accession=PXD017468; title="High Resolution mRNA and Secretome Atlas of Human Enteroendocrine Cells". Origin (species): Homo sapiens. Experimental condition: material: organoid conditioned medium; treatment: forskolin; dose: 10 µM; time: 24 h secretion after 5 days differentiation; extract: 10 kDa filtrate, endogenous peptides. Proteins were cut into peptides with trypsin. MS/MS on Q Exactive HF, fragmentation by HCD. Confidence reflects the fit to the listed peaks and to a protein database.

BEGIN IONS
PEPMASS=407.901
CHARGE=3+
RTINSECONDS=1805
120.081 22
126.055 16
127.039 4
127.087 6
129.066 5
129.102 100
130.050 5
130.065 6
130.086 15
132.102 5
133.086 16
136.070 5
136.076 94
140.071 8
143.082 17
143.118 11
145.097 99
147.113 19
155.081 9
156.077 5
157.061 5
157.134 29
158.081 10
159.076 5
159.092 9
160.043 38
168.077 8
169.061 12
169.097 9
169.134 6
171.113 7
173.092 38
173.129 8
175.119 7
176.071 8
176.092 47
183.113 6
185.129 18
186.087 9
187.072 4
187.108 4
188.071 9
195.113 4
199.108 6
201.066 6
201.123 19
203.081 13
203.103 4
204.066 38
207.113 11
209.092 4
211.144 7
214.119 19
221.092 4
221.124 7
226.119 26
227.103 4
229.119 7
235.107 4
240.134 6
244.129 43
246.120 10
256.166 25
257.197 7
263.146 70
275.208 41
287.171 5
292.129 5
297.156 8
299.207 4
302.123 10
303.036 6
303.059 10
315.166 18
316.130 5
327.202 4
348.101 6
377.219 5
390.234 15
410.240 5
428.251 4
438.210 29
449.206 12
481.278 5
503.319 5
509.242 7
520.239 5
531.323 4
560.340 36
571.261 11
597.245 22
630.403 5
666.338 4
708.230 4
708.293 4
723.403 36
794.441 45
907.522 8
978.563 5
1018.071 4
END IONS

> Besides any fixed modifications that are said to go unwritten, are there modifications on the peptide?
None to report.

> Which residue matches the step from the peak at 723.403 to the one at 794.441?
The distance between the peaks is 71.038, which fits the residue mass of alanine (A), 71.037.

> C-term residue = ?
Lysine (K)

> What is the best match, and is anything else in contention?
- TAAAIAYGLDKK (99%)

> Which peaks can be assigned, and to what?
129.102 y1-H2O; 145.097 a2; 136.076 immonium Y; 794.441 y7; 244.129 b3; 275.208 y2; 173.092 b2; 560.340 y5; 723.403 y6; 226.119 b3-H2O; 256.166 int. AAI; 147.113 y1; 214.119 int. AAA; 315.166 b4; 130.086 y1-NH3; 390.234 y3; 449.206 int. YGLD; 155.081 b2-H2O; 907.522 y8; 297.156 b4-H2O; 257.197 y2-H2O; 292.129 int. AYG; 481.278 b6-H2O; 978.563 y9; 410.240 b5-H2O; 503.319 y4; 287.171 a4; 187.108 y3-NH3^2+; 327.202 int. AAAI; 428.251 b5

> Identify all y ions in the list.
y1, y2, y3, y4, y5, y6, y7, y8 and y9.

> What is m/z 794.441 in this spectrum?
The ion y7 gives the peak at m/z 794.441; it corresponds to the last 7 residues (AYGLDKK), charge 1+.

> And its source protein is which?
Heat shock-related 70 kDa protein 2 (HSPA2, P54652), residues 178 to 189; the same sequence is also encoded elsewhere (other genes: 1).